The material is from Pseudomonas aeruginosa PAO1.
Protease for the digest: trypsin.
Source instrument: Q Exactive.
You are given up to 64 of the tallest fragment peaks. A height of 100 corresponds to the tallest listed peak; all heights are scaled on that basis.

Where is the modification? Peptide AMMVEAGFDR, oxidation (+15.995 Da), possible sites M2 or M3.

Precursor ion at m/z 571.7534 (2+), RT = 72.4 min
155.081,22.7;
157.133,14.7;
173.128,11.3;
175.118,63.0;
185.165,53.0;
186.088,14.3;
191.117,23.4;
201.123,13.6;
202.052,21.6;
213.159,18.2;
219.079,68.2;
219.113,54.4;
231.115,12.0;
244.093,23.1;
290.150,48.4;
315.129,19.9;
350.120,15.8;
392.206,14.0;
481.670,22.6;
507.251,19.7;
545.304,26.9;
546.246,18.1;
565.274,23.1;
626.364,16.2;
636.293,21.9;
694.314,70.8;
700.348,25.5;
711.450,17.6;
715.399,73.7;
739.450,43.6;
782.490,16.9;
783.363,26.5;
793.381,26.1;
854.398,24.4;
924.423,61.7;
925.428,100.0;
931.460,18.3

Modification site M2, peptide AM(ox)MVEAGFDR. b2 at 219.079 and y8 at 924.423 can be explained by M2 but not by M3.

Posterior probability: 0.99
Peaks accounted for: 694.314 [y6]; 219.079 [b2]; 175.118 [y1]; 924.423 [y8]; 793.381 [y7]; 565.274 [y5]; 155.081 [b2-CH4SO]; 350.120 [b3]